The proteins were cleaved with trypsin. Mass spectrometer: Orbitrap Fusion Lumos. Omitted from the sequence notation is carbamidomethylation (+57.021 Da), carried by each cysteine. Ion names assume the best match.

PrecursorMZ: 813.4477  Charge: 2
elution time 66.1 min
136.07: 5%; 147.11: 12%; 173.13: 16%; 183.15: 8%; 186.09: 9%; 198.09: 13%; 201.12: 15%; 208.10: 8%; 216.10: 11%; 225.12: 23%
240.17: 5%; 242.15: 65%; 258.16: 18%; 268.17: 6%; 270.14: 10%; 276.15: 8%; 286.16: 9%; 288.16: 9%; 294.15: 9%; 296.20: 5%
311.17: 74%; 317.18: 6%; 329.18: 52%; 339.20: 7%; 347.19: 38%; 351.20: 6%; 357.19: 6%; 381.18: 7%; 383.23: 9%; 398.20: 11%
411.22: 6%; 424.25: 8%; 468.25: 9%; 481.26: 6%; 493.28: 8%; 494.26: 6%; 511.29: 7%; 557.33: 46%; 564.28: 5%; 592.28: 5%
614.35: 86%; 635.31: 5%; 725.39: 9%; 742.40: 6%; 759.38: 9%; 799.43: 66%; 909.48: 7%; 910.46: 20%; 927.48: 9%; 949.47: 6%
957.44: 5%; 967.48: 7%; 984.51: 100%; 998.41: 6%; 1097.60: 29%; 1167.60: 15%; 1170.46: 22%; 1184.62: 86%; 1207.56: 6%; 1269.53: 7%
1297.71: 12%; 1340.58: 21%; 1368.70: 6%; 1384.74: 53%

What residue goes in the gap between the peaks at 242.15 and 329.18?
Subtraction gives 87.03, which matches the residue mass of serine (S) (87.03).

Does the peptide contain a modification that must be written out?
None to report.

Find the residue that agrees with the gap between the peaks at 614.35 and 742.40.
The observed gap, 128.05, agrees with the residue mass of glutamine (Q), 128.06.

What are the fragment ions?
147.11 (y1) | 276.15 (y2) | 347.19 (y3) | 557.33 (y5) | 614.35 (y6) | 742.40 (y7) | 799.43 (y8) | 927.48 (y9) | 984.51 (y10) | 1097.60 (y11) | 1184.62 (y12) | 1297.71 (y13) | 1384.74 (y14) | 242.15 (b2) | 329.18 (b3) | 725.39 (y7-NH3) | 909.48 (y9-H2O) | 910.46 (y9-NH3) | 967.48 (y10-NH3) | 1167.60 (y12-NH3) | 225.12 (b2-NH3) | 311.17 (b3-H2O) | 424.25 (b4-H2O) | 511.29 (b5-H2O) | 173.13 (SI-CO internal) | 186.09 (GQ internal) | 198.09 (QS-H2O internal) | 201.12 (SI internal) | 216.10 (QS internal) | 268.17 (GPI internal) | 270.14 (SIS-H2O internal) | 288.16 (SIS internal) | 339.20 (GPIA internal) | 411.22 (PIAE internal)

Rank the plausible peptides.
  IQSISLGQGQGPIAEK - 0.99
Likely interfering peptide: WVAVGDENYGEGSSR (2+, m/z 813.36): 286.16 (b2) | 357.19 (b3) | 998.41 (y9) | 1170.46 (y11) | 1269.53 (y12) | 1340.58 (y13)